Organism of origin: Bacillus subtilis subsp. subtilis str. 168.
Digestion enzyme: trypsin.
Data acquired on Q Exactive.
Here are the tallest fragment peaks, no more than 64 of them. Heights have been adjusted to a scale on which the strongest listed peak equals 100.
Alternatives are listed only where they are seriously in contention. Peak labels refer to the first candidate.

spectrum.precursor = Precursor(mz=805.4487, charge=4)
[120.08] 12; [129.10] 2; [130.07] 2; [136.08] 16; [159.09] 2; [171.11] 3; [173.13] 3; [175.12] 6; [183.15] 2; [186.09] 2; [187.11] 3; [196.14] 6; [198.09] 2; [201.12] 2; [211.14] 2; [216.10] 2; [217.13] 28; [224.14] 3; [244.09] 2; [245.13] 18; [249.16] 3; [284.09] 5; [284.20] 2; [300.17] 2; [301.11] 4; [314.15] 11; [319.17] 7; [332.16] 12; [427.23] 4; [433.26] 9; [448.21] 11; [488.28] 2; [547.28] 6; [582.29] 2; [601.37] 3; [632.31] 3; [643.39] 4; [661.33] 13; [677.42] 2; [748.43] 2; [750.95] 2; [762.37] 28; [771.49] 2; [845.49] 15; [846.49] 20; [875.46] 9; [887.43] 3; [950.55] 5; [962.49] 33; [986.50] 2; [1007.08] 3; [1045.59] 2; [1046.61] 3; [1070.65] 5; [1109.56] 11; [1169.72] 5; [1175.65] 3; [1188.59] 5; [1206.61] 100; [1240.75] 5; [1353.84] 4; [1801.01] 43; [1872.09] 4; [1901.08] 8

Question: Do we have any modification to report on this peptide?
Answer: Modifications to report: none.

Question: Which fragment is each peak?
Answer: y1 (175.12) | y3 (319.17) | y5 (547.28) | y6 (661.33) | y7 (762.37) | y8 (875.46) | y9 (962.49) | y10 (1109.56) | y11 (1206.61) | b3 (433.26) | b3^2 (217.13) | b5 (643.39) | b6 (771.49) | b8 (1070.65) | b9 (1169.72) | b10 (1240.75) | b11 (1353.84) | b11^2 (677.42) | b12^2 (750.95) | b15 (1801.01) | b16^2 (950.55) | y4-NH3^2 (216.10) | b18-H2O^2 (1046.61) | a2 (249.16) | internal VA (171.11) | internal SI-CO (173.13) | internal PI-CO (183.15) | internal GQ (186.09) | internal SI (201.12) | internal PI (211.14) | internal QD (244.09) | internal PF (245.13) | internal IVA (284.20) | internal WI (300.17) | internal GQD (301.11) | internal PFS-H2O (314.15) | internal PFS (332.16) | imm F (120.08) | imm Y (136.08) | imm W (159.09)

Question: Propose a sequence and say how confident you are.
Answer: YIRPIKWIVALFGQDVIPFSITNVESGR (confidence 99%)

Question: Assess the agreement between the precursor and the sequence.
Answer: The calculated m/z comes out at 805.4486, for an error of +0.2 ppm.

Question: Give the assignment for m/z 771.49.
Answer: That's b6 at m/z 771.49, in other words the first 6 residues (YIRPIK), charge 1+.